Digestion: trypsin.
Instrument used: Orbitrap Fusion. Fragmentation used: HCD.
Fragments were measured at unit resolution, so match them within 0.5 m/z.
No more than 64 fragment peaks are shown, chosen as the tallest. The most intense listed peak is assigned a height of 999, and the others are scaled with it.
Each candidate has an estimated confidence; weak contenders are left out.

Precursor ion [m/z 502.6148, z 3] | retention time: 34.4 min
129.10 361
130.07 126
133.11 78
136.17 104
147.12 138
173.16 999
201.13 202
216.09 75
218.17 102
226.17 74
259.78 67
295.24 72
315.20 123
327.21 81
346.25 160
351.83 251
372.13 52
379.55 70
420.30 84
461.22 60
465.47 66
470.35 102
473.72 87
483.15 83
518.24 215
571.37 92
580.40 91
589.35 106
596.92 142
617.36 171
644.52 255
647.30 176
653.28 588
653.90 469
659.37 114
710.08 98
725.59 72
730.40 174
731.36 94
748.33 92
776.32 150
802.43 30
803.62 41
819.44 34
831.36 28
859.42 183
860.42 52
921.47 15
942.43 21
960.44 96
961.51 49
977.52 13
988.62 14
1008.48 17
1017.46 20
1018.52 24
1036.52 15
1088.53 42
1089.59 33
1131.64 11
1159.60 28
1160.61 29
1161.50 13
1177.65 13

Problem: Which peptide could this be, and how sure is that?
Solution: SLIRFLEEGDKAK, 99%

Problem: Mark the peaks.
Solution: 173.16 -> a2; 653.28 -> y11 2+; 129.10 -> y1-H2O; 518.24 -> y5; 201.13 -> b2; 859.42 -> b7; 647.30 -> y6; 730.40 -> b6; 617.36 -> b5; 346.25 -> y3; 776.32 -> y7; 596.92 -> y10 2+; 147.12 -> y1; 315.20 -> y6-H2O 2+; 589.35 -> a5; 218.17 -> y2; 470.35 -> b4; 710.08 -> y12 2+; 731.36 -> b6 M+1; 473.72 -> y12 3+; 461.22 -> y4; 860.42 -> b7 M+1; 1160.61 -> b10; 1018.52 -> y9-H2O; 1036.52 -> y9; 988.62 -> b8; 1161.50 -> b10 M+1

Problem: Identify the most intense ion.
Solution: The m/z 173.16 peak is a2, meaning the first 2 residues (SL), charge 1+, minus CO.